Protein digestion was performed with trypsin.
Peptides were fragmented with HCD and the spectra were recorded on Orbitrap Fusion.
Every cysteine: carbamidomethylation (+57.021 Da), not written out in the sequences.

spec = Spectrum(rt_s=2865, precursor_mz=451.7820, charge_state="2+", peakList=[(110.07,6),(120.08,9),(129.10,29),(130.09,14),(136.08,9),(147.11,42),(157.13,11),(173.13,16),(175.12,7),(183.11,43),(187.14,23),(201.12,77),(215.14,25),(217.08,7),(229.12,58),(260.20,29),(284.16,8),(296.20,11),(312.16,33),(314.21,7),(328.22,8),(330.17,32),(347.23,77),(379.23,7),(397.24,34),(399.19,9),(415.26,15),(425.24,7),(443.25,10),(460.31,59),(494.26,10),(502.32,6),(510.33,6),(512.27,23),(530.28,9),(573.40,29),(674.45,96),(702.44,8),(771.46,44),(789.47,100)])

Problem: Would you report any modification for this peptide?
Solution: No, nothing to report.

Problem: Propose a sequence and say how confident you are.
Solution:
* LDTLISIK, 0.99

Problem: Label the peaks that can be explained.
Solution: {"147.11": "y1", "260.20": "y2", "347.23": "y3", "460.31": "y4", "573.40": "y5", "674.45": "y6", "789.47": "y7", "229.12": "b2", "330.17": "b3", "443.25": "b4", "129.10": "y1-H2O", "130.09": "y1-NH3", "771.46": "y7-H2O", "312.16": "b3-H2O", "425.24": "b4-H2O", "201.12": "a2", "415.26": "a4", "187.14": "TL-CO internal", "215.14": "TL internal", "217.08": "DT internal", "296.20": "LIS-H2O internal", "314.21": "LIS internal", "328.22": "TLI internal"}